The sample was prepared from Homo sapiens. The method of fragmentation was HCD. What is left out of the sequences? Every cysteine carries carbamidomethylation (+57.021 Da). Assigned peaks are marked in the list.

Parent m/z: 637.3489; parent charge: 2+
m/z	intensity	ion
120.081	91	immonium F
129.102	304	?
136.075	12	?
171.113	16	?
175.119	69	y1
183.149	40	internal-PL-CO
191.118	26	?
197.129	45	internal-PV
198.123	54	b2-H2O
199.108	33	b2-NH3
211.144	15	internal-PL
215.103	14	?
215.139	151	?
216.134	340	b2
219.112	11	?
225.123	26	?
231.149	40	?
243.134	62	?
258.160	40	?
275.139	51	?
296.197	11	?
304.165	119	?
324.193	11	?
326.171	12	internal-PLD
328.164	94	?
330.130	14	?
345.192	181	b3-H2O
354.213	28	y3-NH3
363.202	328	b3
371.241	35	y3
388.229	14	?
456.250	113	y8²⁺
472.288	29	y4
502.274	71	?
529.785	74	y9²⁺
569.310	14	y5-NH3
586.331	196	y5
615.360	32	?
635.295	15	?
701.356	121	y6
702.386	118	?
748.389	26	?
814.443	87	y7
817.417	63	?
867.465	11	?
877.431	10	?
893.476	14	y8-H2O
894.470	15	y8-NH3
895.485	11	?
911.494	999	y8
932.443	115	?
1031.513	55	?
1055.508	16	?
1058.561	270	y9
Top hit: SKFPLDNTPVR
Match confidence: 99%
Molecular formula: C57H92N16O17
Calculated mass: 1272.6826 Da
Mass error: +0.5 ppm
Share of listed intensity explained: 67%
Measured neutral mass: 1272.683 Da
Residues the ladder does not order: S1-K2, P9-V10